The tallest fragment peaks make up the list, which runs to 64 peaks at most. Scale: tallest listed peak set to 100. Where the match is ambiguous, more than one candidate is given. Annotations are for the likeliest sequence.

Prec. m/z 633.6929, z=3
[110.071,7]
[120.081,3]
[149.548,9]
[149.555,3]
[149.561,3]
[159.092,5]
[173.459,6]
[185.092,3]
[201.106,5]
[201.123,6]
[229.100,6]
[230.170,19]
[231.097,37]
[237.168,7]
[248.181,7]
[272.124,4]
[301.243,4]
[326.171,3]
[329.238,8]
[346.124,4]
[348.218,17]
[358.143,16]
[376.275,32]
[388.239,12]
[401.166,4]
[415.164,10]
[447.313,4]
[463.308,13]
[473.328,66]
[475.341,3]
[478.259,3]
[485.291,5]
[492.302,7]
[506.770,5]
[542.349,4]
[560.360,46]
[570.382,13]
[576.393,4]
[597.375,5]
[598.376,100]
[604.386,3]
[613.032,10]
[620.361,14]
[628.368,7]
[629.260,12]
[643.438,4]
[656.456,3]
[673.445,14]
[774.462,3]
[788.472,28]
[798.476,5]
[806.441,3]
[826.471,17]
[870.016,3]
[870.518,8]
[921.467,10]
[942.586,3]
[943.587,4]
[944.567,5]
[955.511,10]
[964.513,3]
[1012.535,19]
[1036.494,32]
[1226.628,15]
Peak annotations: y1+ at 376.275, y2+ at 473.328, y2++ at 237.168, y3+ at 560.360, y4+ at 673.445, y5+ at 788.472, y7+ at 944.567, b2+ at 388.239, b3+ at 485.291, b4+ at 598.376, b6+ at 826.471, b7+ at 955.511, b8+ at 1012.535, b10+ at 1226.628, y3-H2O+ at 542.349, y6-NH3+ at 870.518, a4+ at 570.382, a6+ at 798.476, int SP at 185.092, int PM-CO at 201.106, int IS at 201.123, int PM at 229.100, int GVD at 272.124, int PME at 358.143, int EGVD at 401.166, int PMEG at 415.164, int PMEGVD at 629.260, cleaved tag at 230.170
Putative peptide: [TMT6plex]-SAPLPMEGVDISPK[TMT6plex]
Probability: 0.99
Mods: a TMT 6/10/11-plex tag on the N-terminus and a TMT 6/10/11-plex tag on K14; Calculated monoisotopic mass: 1898.0589 Da; Mass error: -1.1 ppm; Intensity explained: 65%; Cleavages seen: 11 of 13; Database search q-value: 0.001; Protein's organism: Homo sapiens; Measured neutral mass: 1898.057 Da; Cleavage: one end was not made by the enzyme; Order not fixed by the main ion series: S1-A2, P5-M6

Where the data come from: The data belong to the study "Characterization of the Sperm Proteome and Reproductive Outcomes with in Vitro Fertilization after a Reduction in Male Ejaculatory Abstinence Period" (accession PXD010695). Taxon: Homo sapiens. Sample details: material: sperm from semen; clinical group: normal. Digestion enzyme: trypsin. The mass spectrometer used was Orbitrap Fusion, with HCD as the fragmentation method.